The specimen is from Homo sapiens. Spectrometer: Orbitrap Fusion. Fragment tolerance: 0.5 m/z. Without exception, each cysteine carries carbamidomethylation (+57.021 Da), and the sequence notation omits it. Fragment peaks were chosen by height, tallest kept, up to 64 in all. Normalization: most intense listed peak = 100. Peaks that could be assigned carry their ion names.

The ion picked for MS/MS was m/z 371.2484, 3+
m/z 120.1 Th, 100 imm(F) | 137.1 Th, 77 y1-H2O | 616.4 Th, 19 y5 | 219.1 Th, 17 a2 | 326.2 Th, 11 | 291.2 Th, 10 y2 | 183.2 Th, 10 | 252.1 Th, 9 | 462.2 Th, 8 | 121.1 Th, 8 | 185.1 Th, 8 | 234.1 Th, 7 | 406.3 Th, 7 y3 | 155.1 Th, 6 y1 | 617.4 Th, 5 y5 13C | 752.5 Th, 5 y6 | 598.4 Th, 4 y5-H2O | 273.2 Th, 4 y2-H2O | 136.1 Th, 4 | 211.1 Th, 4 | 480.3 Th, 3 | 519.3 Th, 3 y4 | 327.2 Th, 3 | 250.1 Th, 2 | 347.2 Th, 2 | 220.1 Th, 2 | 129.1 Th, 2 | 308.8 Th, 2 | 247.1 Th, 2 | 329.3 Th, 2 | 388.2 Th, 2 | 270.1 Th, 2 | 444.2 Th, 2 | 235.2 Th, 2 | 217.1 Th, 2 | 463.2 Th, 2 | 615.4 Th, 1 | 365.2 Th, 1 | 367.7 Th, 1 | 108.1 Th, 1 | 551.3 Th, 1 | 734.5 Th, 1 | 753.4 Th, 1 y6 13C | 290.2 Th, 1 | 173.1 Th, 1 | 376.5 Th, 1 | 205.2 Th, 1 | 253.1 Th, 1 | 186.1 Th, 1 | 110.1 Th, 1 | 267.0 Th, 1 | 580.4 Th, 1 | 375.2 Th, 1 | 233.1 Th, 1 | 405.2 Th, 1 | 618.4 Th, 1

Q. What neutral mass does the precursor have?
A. That works out to 1110.723 Da: (m/z − 1.00728) × 3.

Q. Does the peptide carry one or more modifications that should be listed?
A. Yes, specifically a heavy SILAC label on K4, a heavy SILAC label on K8 and a heavy SILAC label on K9.

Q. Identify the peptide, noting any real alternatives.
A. FVIK[Label:13C(6)15N(2)]PIDK[Label:13C(6)15N(2)]K[Label:13C(6)15N(2)] - 99%

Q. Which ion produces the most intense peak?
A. At m/z 120.1: imm(F), corresponding to the immonium ion of phenylalanine.

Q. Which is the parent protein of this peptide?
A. Moesin (MSN, P26038), residues 255 to 263; it is shared, with other genes numbering 2.

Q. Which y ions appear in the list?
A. y1, y2, y3, y4, y5 and y6.

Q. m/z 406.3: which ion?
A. You are looking at y3 at m/z 406.3, which corresponds to the last 3 residues (DKK), charge 1+.